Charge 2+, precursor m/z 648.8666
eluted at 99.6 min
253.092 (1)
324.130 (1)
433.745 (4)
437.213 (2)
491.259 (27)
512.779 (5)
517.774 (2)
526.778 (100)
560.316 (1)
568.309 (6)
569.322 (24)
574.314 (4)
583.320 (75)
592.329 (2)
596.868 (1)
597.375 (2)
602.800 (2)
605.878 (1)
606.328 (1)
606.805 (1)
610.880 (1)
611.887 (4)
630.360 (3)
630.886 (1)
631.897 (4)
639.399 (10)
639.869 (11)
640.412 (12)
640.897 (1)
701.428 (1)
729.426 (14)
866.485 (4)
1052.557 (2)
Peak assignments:
253.092: internal HD
324.130: internal HDA
433.745: b8++
437.213: internal HDAI
491.259: b9++
517.774: b10-H2O++
526.778: b10++
568.309: y5
574.314: b11-H2O++
583.320: b11++
630.360: b6
701.428: a7
729.426: b7
866.485: b8
1052.557: b10
Possible identities: {"SRTLTAVHDAIL": "firm, 99%"}
PTMs: none | Molecular formula: C56H97N17O18 | Calculated monoisotopic mass: 1295.7197 Da | Precursor mass error: -0.8 ppm | Explained intensity: 75% | Backbone bonds with an ion: 6 of 11 | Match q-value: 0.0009 | Measured neutral mass: 1295.719 Da

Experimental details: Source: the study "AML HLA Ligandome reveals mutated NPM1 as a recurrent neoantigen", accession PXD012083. Sample source (organism): Homo sapiens. Sample conditions: material: peripheral blood mononuclear cells; clinical group: acute myeloid leukemia; extract: HLA-bound peptides (immunoprecipitation). Prep note: protease digestion skipped. Peptides were fragmented with CID.